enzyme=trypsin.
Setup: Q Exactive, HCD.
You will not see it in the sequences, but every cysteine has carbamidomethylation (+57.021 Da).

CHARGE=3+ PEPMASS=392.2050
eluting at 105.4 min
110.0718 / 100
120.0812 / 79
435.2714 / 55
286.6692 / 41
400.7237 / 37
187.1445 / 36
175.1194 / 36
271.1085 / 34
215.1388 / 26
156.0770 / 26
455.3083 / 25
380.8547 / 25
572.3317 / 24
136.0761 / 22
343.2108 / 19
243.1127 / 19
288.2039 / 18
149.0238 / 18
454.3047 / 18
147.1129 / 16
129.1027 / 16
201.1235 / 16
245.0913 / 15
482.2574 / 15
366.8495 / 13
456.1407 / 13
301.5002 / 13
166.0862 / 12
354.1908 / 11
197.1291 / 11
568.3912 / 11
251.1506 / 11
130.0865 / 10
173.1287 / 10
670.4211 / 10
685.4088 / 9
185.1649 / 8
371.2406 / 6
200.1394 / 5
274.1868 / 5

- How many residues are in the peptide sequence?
  A total of 9 residues.

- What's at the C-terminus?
  Arginine, symbol R.

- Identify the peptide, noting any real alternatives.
  NPYDLHFIR
Certainty: confident, 99%
Next best: none close

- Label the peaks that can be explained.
  110.0718 (Imm-H), 120.0812 (Imm-F), 435.2714 (y3), 286.6692 (y4^2), 400.7237 (y6^2), 175.1194 (y1), 572.3317 (y4), 136.0761 (Imm-Y), 343.2108 (y5^2), 288.2039 (y2), 482.2574 (y7^2), 354.1908 (y8^3), 251.1506 (int(LH)), 685.4088 (y5)